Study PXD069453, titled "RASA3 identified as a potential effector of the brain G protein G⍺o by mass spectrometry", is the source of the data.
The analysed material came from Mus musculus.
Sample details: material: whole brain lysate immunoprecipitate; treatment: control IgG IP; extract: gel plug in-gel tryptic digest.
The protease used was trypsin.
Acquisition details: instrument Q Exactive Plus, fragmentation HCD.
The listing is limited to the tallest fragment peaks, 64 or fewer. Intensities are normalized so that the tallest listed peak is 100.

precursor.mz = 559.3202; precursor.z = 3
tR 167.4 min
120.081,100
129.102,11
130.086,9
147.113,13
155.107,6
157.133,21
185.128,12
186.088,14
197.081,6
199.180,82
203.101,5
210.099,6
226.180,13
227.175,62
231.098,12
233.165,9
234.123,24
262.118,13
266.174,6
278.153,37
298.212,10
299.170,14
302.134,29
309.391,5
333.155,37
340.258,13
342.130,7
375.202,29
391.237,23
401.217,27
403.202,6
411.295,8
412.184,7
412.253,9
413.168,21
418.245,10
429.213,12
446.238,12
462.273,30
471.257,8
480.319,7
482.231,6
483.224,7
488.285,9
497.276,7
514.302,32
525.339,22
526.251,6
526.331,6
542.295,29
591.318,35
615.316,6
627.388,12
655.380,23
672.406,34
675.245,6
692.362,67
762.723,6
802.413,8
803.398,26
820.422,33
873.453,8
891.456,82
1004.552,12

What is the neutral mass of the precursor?
It comes to 1674.939 Da, via (m/z − 1.00728) × 3.

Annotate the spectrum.
120.081: immonium F
199.180: a2
891.456: y8
692.362: y6
227.175: b2
333.155: internal ANF
278.153: y2
591.318: y5
672.406: b6
820.422: y7
462.273: y4
375.202: internal NFL
302.134: internal TEA
803.398: y7-NH3
234.123: internal NF-CO
391.237: y3
655.380: b6-NH3
525.339: b5
157.133: internal LA-CO
299.170: internal LAN
186.088: internal AN
147.113: y1
262.118: internal NF
340.258: b3
446.238: y8++
185.128: internal LA
231.098: internal TE
1004.552: y9
129.102: y1-H2O
298.212: internal LLA
130.086: y1-NH3
412.253: internal LLAN
802.413: y7-H2O
411.295: b4
873.453: y8-H2O
203.101: internal TE-CO

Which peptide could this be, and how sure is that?
ILLANFLAQTEALMK
Estimated probability: 0.99
Lower-ranked matches: none

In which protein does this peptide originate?
Glucose-6-phosphate isomerase (Gpi, P06745), residues 424 to 438; it is shared, with other genes numbering 1.

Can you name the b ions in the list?
b2, b3, b4, b5 and b6.

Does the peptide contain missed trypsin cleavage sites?
No missed cleavages.

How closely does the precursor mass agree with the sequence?
m/z calculated: 559.3199. Resulting error: +0.5 ppm.